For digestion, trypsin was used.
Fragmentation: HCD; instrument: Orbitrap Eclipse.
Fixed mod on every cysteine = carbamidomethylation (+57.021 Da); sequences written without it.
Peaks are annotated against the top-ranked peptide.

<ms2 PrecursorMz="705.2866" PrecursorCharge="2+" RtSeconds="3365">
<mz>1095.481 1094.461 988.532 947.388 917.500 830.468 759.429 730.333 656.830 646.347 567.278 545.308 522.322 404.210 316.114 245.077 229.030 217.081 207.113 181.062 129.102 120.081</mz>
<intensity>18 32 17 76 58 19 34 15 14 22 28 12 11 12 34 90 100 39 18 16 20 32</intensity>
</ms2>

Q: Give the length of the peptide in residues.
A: 11 amino acid residues.

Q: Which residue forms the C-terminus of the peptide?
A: It is lysine (K).

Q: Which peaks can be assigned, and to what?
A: 404.210 is y3+; 567.278 is y4+; 730.333 is y5+; 947.388 is y7+; 1094.461 is y8+; 245.077 is b2+; 316.114 is b3+; 129.102 is y1-H2O+; 217.081 is a2+; 120.081 is imm F

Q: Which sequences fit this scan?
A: DEAFGCYYQEK
Confidence in the match: confident

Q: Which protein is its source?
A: Signal transducer and activator of transcription 2 (STAT2, P52630), residues 671 to 681.

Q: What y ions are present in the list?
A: y3, y4, y5, y7 and y8.

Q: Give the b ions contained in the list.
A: b2 and b3.

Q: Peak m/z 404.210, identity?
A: Peak at m/z 404.210, assigned y3+: the last 3 residues (QEK), charge 1+.